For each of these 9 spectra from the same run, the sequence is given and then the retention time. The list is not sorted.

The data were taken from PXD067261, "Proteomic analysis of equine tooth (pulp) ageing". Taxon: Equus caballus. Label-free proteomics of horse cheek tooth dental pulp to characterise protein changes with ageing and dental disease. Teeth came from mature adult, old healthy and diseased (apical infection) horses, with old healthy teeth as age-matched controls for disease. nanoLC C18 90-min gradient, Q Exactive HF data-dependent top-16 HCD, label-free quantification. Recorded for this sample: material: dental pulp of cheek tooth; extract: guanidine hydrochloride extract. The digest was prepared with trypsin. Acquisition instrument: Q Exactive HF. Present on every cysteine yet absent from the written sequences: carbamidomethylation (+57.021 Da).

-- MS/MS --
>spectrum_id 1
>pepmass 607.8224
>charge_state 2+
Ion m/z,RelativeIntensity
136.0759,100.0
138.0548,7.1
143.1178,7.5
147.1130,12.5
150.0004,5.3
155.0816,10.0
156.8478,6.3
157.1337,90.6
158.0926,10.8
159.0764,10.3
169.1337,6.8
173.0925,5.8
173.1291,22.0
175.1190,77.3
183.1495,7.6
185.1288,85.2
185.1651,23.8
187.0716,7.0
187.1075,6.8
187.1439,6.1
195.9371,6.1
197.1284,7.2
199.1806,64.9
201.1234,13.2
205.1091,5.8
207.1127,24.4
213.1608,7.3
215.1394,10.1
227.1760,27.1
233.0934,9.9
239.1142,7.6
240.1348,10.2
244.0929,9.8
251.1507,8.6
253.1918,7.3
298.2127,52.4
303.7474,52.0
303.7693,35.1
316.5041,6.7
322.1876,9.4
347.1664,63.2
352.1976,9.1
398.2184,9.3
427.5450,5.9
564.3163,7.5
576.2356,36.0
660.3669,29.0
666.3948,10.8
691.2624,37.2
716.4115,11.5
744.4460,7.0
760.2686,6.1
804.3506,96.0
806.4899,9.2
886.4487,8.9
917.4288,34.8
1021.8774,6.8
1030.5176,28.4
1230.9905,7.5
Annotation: y7 (804.3506) | a2 (157.1337) | b2 (185.1288) | y1 (175.1190) | IL-CO internal (199.1806) | y3 (347.1664) | b3 (298.2127) | y6 (691.2624) | y5 (576.2356) | y8 (917.4288) | y9 (1030.5176) | IL internal (227.1760) | y1-NH3 (158.0926)
Match: AILILDNDGDR [99%]
Recorded at 47.9 min

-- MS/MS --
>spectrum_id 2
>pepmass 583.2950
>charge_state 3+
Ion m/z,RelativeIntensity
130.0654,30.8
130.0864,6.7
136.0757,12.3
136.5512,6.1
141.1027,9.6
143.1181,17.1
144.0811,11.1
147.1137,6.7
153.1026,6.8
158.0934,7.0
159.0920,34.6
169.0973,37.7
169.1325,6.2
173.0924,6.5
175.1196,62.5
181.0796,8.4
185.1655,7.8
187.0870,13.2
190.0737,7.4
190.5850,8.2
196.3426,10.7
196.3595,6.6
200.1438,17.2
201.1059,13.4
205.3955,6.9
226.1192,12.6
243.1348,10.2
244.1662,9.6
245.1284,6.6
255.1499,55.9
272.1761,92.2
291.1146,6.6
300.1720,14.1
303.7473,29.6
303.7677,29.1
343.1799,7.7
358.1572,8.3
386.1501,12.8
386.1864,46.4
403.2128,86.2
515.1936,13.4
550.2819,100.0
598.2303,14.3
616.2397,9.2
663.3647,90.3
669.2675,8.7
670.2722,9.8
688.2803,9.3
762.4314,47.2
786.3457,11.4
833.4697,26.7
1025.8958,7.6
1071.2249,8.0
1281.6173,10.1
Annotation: y4 (550.2819) | a2 (272.1761) | y5 (663.3647) | y3 (403.2128) | y1 (175.1196) | y6 (762.4314) | y3-NH3 (386.1864) | PA internal (169.0973) | W immonium (159.0920) | y7 (833.4697) | b2 (300.1720) | PAGCE internal (515.1936) | PAGC internal (386.1501) | PAG internal (226.1192) | PA-CO internal (141.1027) | PAGCET internal (616.2397) | y1-NH3 (158.0934) | FP internal (245.1284) | TA internal (173.0924)
Match: WLPAGCETAVLFPMR [99%]
Recorded at 68.4 min

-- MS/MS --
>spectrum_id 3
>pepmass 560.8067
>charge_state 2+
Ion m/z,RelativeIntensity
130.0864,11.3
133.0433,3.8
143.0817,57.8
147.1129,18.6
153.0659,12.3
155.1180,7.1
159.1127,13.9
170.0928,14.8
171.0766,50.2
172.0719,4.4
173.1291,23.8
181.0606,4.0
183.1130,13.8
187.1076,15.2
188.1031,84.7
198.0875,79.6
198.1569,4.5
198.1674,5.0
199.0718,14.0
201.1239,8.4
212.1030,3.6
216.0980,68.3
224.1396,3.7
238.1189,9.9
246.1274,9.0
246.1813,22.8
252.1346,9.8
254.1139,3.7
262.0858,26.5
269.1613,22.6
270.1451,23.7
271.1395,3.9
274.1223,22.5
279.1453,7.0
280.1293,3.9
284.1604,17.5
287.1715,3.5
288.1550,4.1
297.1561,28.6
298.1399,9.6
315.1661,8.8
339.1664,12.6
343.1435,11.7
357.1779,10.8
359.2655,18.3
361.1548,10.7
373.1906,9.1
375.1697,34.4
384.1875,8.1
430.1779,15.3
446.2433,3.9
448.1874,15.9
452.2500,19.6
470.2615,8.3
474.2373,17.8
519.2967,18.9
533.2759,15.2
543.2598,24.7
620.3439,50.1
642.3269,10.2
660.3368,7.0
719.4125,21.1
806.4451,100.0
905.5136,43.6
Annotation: y7 (806.4451) | a2 (188.1031) | b2-H2O (198.0875) | b2 (216.0980) | y5 (620.3439) | y8 (905.5136) | TCL internal (375.1697) | b3-H2O (297.1561) | TC internal (262.0858) | TV-CO internal (173.1291) | TVS-H2O internal (270.1451) | y2 (246.1813) | CL internal (274.1223) | y6 (719.4125) | y4 (519.2967) | y1 (147.1129) | y3 (359.2655) | VTCL internal (474.2373) | SVTC internal (448.1874) | VS internal (187.1076) | b2-NH3 (199.0718) | VS-CO internal (159.1127) | TV-H2O internal (183.1130) | VTC-H2O internal (343.1435) | y1-NH3 (130.0864) | VTC internal (361.1548) | b3-NH3 (298.1399) | CLV internal (373.1906) | CL-CO internal (246.1274) | b3 (315.1661) | TV internal (201.1239) | b4-H2O (384.1875) | TVS internal (288.1550) | C(cam) immonium (133.0433) | a3 (287.1715)
Match: NTVSVTCLVK [99%]
Recorded at 38.9 min

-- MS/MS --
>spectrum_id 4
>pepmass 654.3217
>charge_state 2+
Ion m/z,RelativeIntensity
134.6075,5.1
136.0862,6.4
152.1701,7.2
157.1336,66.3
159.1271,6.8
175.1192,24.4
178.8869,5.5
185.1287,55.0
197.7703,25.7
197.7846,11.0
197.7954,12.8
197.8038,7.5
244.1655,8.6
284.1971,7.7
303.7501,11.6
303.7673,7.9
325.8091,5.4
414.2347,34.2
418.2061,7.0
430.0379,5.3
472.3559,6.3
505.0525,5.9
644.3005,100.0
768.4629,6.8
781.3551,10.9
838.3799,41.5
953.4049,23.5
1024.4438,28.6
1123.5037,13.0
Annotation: y5 (644.3005) | a2 (157.1336) | b2 (185.1287) | y7 (838.3799) | y9 (1024.4438) | y1 (175.1192) | y8 (953.4049) | y10 (1123.5037) | y6 (781.3551) | b3 (284.1971) | y3 (418.2061)
Match: ALVADGHPENER [99%]
Recorded at 21.9 min

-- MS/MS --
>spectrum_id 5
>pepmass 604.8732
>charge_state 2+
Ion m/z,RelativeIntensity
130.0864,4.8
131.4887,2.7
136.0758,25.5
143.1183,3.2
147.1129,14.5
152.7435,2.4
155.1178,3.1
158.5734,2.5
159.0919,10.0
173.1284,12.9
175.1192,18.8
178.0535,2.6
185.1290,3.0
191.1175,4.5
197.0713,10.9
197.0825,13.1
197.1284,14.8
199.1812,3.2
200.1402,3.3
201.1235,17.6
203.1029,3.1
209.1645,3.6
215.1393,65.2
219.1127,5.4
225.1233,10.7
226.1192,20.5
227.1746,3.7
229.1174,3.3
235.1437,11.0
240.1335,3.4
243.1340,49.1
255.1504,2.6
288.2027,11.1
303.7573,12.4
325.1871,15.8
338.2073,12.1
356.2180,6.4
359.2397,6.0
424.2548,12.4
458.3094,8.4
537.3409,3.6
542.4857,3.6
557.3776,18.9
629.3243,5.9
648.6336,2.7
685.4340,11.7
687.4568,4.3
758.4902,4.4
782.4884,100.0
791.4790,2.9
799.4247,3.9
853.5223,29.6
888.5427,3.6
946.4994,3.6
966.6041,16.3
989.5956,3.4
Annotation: y7 (782.4884) | a2 (215.1393) | b2 (243.1340) | y8 (853.5223) | PQ internal (226.1192) | y5 (557.3776) | y1 (175.1192) | y9 (966.6041) | PQV internal (325.1871) | PQVV internal (424.2548) | b3-H2O (338.2073) | y6 (685.4340) | b2-H2O (225.1233) | y4 (458.3094) | b3 (356.2180) | y3 (359.2397) | LL internal (227.1746) | PQVVL internal (537.3409) | LL-CO internal (199.1812) | LA internal (185.1290)
Match: ELLAPQVVLAR [98%]
Recorded at 54.3 min

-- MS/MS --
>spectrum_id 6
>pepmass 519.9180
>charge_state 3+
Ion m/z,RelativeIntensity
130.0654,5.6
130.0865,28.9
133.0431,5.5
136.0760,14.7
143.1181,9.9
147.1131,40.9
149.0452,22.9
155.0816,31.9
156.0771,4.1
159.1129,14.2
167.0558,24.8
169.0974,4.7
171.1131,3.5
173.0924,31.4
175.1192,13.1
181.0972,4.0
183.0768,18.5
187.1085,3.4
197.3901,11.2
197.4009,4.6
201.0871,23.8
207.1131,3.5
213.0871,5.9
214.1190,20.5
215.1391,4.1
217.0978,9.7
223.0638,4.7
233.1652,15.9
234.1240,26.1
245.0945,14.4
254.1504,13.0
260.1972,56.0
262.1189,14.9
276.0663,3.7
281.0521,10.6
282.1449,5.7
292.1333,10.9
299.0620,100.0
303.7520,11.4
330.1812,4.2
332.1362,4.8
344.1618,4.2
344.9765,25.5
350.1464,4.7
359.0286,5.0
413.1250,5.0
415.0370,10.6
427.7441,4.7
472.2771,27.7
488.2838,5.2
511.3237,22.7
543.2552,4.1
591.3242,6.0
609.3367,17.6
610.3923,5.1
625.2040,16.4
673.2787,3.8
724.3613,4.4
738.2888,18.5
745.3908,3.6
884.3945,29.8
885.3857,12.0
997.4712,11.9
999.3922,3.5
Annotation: y2 (260.1972) | y1 (147.1131) | a2 (173.0924) | y7 (884.3945) | y1-NH3 (130.0865) | y4 (472.2771) | b2 (201.0871) | b2-H2O (183.0768) | y5 (609.3367) | y8 (997.4712) | y5-H2O (591.3242) | b3-H2O (282.1449) | C(cam) immonium (133.0431) | CDH internal (413.1250) | DHP internal (350.1464) | y6 (724.3613) | b5-H2O (543.2552)
Match: EAVNFICDHPDIK [99%]
Recorded at 42.8 min

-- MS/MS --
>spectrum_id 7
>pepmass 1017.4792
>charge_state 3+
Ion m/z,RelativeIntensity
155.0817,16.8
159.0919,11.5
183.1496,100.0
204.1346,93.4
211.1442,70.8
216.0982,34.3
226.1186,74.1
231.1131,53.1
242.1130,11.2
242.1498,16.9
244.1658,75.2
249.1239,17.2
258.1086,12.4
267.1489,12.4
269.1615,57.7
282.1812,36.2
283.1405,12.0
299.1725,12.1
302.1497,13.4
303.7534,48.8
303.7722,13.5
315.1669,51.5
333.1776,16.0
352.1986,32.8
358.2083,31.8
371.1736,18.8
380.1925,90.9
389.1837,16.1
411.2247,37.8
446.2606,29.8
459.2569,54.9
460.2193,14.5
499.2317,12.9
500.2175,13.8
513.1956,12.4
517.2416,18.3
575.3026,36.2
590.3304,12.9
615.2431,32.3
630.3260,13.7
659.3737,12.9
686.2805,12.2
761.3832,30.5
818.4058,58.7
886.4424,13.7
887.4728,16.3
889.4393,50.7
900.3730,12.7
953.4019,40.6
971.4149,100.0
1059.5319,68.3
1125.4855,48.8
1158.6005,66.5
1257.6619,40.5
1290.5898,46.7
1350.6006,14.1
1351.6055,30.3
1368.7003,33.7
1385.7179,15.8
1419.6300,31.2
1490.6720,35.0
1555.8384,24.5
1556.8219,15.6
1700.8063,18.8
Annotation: b9 (971.4149) | y2 (204.1346) | PGPQ internal (380.1925) | APG internal (226.1186) | y7 (818.4058) | y3-H2O (315.1669) | y8 (889.4393) | b11 (1125.4855) | y12 (1290.5898) | b9-H2O (953.4019) | PLAE internal (411.2247) | y5 (575.3026) | PLA internal (282.1812) | y14 (1490.6720) | PICED internal (615.2431) | y13 (1419.6300) | y6 (761.3832) | y4 (446.2606) | y16 (1700.8063) | PIC internal (371.1736) | y3 (333.1776) | b13 (1350.6006) | PICE internal (500.2175) | PGPQPL internal (590.3304) | b8 (900.3730) | AEG internal (258.1086) | PICEDA internal (686.2805) | GPQ internal (283.1405) | W immonium (159.0919)
Match: SPTPICEDAPGPQPLAEGSQEAGWELEGK [99%]
Recorded at 58.5 min

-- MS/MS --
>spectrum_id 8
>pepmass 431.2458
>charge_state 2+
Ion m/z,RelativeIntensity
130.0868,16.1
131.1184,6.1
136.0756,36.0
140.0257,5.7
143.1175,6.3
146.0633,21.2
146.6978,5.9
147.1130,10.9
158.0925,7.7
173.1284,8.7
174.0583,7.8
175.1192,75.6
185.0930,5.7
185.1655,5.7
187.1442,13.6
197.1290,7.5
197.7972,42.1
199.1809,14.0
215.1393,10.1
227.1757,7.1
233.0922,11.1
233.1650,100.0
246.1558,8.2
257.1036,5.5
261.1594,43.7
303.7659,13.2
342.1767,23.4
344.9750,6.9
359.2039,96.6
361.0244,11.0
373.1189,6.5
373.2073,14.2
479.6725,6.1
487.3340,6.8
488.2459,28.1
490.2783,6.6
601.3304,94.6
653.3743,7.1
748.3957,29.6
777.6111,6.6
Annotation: a2 (233.1650) | y3 (359.2039) | y5 (601.3304) | y1 (175.1192) | b2 (261.1594) | y6 (748.3957) | y4 (488.2459) | y3-NH3 (342.1767) | y1-NH3 (158.0925) | PS internal (185.0930)
Match: LFLEPSR [99%]
Recorded at 40.2 min

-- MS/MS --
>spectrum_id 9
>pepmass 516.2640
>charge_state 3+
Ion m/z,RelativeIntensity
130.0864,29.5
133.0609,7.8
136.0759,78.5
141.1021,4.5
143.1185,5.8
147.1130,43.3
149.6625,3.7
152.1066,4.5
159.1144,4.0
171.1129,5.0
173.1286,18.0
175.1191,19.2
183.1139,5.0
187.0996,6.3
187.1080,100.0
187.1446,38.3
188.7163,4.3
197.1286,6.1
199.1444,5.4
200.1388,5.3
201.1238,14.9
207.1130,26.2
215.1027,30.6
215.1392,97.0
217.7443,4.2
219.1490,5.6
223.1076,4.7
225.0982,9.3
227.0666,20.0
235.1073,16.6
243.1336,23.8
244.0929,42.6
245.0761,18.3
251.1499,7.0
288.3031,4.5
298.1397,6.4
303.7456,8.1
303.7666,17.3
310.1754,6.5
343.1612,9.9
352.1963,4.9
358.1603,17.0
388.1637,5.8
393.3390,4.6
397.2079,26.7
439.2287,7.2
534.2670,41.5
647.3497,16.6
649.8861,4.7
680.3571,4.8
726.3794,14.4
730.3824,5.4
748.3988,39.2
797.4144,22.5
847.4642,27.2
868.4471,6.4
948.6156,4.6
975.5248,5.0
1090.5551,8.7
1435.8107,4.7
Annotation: DV-CO internal (187.1080) | a2 (215.1392) | Y immonium (136.0759) | y1 (147.1130) | DQ internal (244.0929) | y4 (534.2670) | y6 (748.3988) | DV internal (215.1027) | y1-NH3 (130.0864) | y7 (847.4642) | y3 (397.2079) | b2 (243.1336) | ED-H2O internal (227.0666) | ED internal (245.0761) | VT-CO internal (173.1286) | b3 (358.1603) | y5 (647.3497) | VT internal (201.1238) | VDQ internal (343.1612) | HS internal (225.0982) | y9 (1090.5551) | TLHS internal (439.2287) | LH internal (251.1499) | y2 (310.1754) | HSY internal (388.1637) | y6-H2O (730.3824) | VT-H2O internal (183.1139) | y8 (975.5248) | TLH internal (352.1963)
Match: LEDVDQVTLHSYK [99%]
Recorded at 37.9 min